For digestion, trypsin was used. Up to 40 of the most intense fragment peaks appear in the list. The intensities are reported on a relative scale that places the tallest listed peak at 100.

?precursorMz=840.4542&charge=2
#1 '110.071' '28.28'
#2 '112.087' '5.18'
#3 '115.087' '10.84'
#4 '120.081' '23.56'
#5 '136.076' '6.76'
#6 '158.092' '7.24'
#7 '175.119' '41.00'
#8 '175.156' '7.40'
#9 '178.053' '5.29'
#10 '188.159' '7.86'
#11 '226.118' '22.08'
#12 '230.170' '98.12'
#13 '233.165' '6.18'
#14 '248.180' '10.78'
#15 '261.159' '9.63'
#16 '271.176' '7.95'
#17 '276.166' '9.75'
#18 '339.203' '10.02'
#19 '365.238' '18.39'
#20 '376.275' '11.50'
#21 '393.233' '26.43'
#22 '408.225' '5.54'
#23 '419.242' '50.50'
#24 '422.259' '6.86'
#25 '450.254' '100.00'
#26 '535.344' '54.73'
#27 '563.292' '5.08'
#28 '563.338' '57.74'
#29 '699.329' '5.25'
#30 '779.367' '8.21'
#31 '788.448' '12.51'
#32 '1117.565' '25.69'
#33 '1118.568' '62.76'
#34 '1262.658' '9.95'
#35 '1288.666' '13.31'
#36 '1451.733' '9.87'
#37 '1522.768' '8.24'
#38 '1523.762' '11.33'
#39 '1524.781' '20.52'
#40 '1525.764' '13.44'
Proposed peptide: [TMT6plex]-YGIPQISTGDMLR (confident, 99%)
Precursor mass error: +1.4 ppm
Bonds covered: 7 of 12
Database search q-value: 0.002
Measured neutral mass: 1678.894 Da
Order taken from the database: P4-Q5, S7-D10, M11-L12
Peaks accounted for: imm(R-NH3) (112.087); imm(Y) (136.076); y1-NH3 (158.092); y1 (175.119); PQ internal (226.118); whole tag (230.170); y2-NH3 (271.176); IPQ internal (339.203); a1 (365.238); b1 (393.233); y3 (419.242); a2 (422.259); b2 (450.254); a3 (535.344); b3 (563.338); y7 (779.367); b5 (788.448); y10 (1117.565)